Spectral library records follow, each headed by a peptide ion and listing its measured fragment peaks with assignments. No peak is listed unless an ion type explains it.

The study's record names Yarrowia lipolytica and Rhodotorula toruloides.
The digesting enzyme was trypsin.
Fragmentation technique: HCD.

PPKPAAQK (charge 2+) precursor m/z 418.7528
129.101	63	y(1)-H2O+
130.085	16	y(1)-NH3+
147.112	24	y(1)+
195.113	5	b(2)+
226.155	26	internal PK
240.133	11	internal PAA
257.160	8	y(2)-H2O+
258.146	8	y(2)-NH3+
275.169	6	y(2)+
321.699	9	y(6)++
323.207	27	b(3)+
346.210	7	y(3)+
368.193	16	internal PAAQ
370.227	48	y(7)++
409.752	7	parent-H2O++
410.243	8	parent-NH3++
465.284	7	internal PKPAA
497.274	10	y(5)-NH3+
514.300	100	y(5)+
562.334	14	b(6)+
642.397	13	y(6)+
690.398	19	b(7)+
722.424	10	y(7)-NH3+
739.450	81	y(7)+
Assignment confidence: firm

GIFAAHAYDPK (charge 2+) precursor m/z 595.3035
110.070	4	imm(H)
120.080	11	imm(F)
129.101	11	y(1)-H2O+
130.085	6	y(1)-NH3+
136.074	1	imm(Y)
143.117	10	a(2)+
147.111	15	y(1)+
171.112	2	b(2)+
181.109	1	internal AH-CO
209.101	4	internal AH
226.154	14	y(2)-H2O+
244.164	100	y(2)+
280.139	2	internal AAH
318.179	6	b(3)+
359.192	2	y(3)+
389.215	2	b(4)+
460.256	2	b(5)+
487.192	13	internal HAYD
510.251	4	y(9)++
522.252	2	y(4)+
569.318	4	a(6)+
575.278	1	y(5)-H2O+
586.300	37	parent-H2O++
593.289	4	y(5)+
597.312	10	b(6)+
668.350	12	b(7)+
730.350	7	y(6)+
801.386	6	y(7)+
831.414	3	b(8)+
872.424	6	y(8)+
946.439	71	b(9)+
1019.491	8	y(9)+
1025.491	2	b(10)-H2O+
Assignment confidence: firm

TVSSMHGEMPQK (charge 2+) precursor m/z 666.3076
129.102	9	y(1)-H2O+
130.086	11	y(1)-NH3+
147.113	16	y(1)+
173.128	67	a(2)+
201.124	22	b(2)+
226.119	14	internal PQ
288.159	11	b(3)+
372.227	35	y(3)+
413.699	25	y(7)++
503.270	11	y(4)+
566.253	100	y(10)++
643.302	15	b(6)+
657.304	16	parent-H2O++
689.335	29	y(6)+
826.396	34	y(7)+
829.360	26	b(8)+
960.386	30	b(9)+
1044.458	16	y(9)+
1131.500	75	y(10)+
1185.500	17	b(11)+
Assignment confidence: firm